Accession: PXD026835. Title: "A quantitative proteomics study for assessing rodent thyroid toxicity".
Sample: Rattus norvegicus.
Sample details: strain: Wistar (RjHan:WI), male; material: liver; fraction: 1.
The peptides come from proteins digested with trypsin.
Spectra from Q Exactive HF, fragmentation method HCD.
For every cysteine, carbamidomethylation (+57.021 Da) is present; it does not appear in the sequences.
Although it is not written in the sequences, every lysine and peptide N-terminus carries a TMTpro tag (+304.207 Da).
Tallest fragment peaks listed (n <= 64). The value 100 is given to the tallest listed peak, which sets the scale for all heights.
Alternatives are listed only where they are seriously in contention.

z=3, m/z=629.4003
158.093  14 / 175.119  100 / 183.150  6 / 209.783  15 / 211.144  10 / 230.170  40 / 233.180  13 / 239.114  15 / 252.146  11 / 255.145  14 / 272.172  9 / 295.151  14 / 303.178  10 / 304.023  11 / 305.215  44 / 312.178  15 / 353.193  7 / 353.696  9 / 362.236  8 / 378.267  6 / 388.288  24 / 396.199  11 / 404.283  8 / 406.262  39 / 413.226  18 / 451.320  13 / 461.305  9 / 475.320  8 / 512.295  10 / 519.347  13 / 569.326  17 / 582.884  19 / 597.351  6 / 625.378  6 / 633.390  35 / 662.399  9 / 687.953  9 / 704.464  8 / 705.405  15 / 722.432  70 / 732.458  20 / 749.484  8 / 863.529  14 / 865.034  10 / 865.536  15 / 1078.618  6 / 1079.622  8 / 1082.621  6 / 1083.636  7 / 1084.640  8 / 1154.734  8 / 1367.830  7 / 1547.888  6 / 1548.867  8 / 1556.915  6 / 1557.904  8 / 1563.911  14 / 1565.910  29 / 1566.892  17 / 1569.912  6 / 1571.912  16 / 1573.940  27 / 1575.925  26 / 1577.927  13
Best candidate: TLNVKPLVTHR (high)
Mods: only the fixed ones | Precursor error: +1.7 ppm | Bond coverage: 10 of 10 | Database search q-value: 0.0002 | From protein: Sorbitol dehydrogenase (Sord, P27867) | Residues: 315-325 | Organism: Rattus norvegicus | Neutral mass: 1885.179 Da
Peak identities:
y1-NH3 158.093
y1 175.119
PL-CO internal 183.150
PL internal 211.144
TH internal 239.114
y2-NH3 295.151
intact tag 305.215
y2 312.178
a1 378.267
y3-NH3 396.199
b1 406.262
y3 413.226
y4 512.295
b2 519.347
b5++ 582.884
y5 625.378
b3 633.390
b7++ 687.953
a4 704.464
y6-NH3 705.405
y6 722.432
b4 732.458
y7 1154.734